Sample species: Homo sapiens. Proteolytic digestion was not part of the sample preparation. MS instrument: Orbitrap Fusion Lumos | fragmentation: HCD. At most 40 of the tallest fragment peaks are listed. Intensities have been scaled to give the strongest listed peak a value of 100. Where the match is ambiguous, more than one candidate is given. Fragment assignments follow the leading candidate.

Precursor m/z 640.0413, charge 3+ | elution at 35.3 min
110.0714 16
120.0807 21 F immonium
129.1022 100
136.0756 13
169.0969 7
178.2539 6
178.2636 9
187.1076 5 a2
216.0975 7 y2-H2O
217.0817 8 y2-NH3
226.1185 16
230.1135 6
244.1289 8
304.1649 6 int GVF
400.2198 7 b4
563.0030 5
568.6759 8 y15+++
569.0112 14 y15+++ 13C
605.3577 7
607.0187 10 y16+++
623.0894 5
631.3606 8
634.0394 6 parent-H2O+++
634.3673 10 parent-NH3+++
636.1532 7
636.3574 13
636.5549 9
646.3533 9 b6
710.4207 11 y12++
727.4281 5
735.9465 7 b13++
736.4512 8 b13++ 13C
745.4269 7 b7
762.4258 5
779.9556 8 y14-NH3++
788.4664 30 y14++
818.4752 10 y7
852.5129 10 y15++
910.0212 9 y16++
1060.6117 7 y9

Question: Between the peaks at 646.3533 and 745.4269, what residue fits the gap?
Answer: Difference 99.0736, in line with valine (V) (residue mass 99.0684).

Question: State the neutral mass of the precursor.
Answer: By the relation M = (m/z − 1.00728) × 3, M is 1917.102 Da.

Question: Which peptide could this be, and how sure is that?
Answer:
1. VDKGVFVLNKKNKLTQS - 99%